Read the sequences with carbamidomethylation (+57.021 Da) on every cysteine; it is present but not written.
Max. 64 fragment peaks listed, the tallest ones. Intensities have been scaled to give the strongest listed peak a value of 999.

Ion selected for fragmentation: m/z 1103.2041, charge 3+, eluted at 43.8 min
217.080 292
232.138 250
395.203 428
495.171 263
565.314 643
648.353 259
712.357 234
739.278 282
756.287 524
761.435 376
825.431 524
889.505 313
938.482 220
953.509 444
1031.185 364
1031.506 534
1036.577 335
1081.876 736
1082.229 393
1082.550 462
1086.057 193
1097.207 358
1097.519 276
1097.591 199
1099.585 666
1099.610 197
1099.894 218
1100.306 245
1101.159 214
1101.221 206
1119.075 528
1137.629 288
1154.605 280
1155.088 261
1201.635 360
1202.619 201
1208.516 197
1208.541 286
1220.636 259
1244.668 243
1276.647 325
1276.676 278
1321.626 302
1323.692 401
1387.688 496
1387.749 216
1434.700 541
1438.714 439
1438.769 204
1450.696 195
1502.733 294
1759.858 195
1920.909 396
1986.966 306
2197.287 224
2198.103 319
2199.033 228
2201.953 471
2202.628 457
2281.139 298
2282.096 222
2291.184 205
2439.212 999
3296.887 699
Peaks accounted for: 217.080 (b2), 232.138 (y2), 395.203 (y3), 495.171 (b4), 565.314 (y5), 648.353 (y6-CH4SO), 712.357 (y6), 739.278 (b6-NH3), 756.287 (b6), 761.435 (y7-CH4SO), 825.431 (y7), 953.509 (y8), 1097.207 (parent-H2O+++), 1097.519 (parent-NH3+++), 1119.075 (y19++), 1154.605 (y20++), 1201.635 (y10), 1208.516 (b10), 1276.647 (y22++), 1321.626 (b11), 1387.688 (y12), 1434.700 (b12), 1438.714 (y13-CH4SO), 1502.733 (y13), 1759.858 (y15), 1920.909 (b16), 1986.966 (y17), 2439.212 (y21)
Likeliest peptide: TDYDNFLMAHLINEKDGETFQLM(ox)GLYGR
Certainty: 99%
PTMs: oxidation on M23; Chemical formula: C146H219N37O47S2; Error: +17.5 ppm; Cleavages seen: 19 of 27; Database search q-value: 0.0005; Residues whose order the peaks leave open: T1-D2, Y3-D4, N5-F6, E14-K15, G17-E18, T19-F20, G24-L25, G27-R28

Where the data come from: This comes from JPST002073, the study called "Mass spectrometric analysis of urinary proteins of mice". Sample origin: Mus musculus. Conditions of this sample: material: urine. The protease used was trypsin. The measurements were made on TripleTOF 5600.